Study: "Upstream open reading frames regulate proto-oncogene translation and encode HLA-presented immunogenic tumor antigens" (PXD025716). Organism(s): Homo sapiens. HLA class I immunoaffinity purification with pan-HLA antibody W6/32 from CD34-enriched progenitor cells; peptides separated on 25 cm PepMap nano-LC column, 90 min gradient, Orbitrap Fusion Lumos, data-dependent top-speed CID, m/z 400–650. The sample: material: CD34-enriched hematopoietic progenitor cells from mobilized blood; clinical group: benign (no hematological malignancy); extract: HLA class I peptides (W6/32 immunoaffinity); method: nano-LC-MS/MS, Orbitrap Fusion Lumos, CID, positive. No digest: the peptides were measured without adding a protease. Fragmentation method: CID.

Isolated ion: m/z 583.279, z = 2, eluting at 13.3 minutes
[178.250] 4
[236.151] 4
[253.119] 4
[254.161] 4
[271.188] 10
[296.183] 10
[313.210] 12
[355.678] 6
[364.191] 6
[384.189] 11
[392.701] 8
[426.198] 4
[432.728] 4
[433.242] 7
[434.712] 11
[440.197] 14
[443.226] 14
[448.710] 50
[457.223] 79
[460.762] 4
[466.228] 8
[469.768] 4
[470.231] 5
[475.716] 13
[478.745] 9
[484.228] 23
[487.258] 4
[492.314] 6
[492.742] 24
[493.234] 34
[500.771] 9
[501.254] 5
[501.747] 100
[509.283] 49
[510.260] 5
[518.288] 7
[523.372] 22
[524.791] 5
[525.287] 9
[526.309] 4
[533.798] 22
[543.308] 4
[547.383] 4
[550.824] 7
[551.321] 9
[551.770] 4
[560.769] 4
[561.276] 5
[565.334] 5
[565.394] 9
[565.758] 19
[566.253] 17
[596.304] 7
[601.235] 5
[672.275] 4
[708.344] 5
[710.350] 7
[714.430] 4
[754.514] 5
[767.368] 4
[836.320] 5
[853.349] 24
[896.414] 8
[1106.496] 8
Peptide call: RRHYNGEAY (confidence 0.99)
PTMs: none
Theoretical neutral mass: 1164.5425 Da
Bond coverage: 5 of 8
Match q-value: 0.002
Protein: DnaJ homolog subfamily A member 1 (DNAJA1, P31689)
Species: Homo sapiens
Order not fixed by the main ion series: H3-N5
Peak labels: y2 253.119, b2-NH3 296.183, b2 313.210, b5-NH3++ 355.678, b5++ 364.191, b6-NH3++ 384.189, b6++ 392.701, b3-NH3 433.242, b7-NH3++ 448.710, b7++ 457.223, b8-NH3++ 484.228, b8++ 492.742, b4-NH3 596.304, b5-NH3 710.350, b6-NH3 767.368, y7-NH3 836.320, y7 853.349, b7-NH3 896.414